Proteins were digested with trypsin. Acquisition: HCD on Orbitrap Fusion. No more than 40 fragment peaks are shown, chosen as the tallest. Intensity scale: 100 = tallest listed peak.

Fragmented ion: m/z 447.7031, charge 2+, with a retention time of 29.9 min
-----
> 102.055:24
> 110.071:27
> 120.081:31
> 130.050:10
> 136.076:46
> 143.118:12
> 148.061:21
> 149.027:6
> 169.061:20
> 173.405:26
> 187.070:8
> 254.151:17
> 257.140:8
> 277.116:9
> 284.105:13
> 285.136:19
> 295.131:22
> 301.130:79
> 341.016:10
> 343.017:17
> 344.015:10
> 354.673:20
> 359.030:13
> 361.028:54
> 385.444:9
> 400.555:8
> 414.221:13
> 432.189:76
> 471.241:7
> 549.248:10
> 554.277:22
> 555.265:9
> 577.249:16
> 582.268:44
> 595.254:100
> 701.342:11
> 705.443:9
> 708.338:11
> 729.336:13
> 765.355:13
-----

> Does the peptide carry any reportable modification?
No, none.

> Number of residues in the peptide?
7 residues long.

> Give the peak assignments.
148.061 → y_1
295.131 → y_2
432.189 → y_3
595.254 → y_4
708.338 → y_5
354.673 → y_5(2+)
765.355 → y_6
187.070 → b_2
130.050 → y_1-H2O
277.116 → y_2-H2O
577.249 → y_4-H2O
169.061 → b_2-H2O
582.268 → b_5-H2O
729.336 → b_6-H2O
102.055 → a_1
257.140 → internal HF-CO
285.136 → internal HF
301.130 → internal YH
110.071 → imm H
120.081 → imm F
136.076 → imm Y

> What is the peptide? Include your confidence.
{"EGLYHFE": 0.99}

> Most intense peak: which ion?
The ion y_4 gives the peak at m/z 595.254; it corresponds to the last 4 residues (YHFE), charge 1+.

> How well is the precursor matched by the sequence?
That is an error of -0.3 ppm, since the calculated m/z is 447.7032.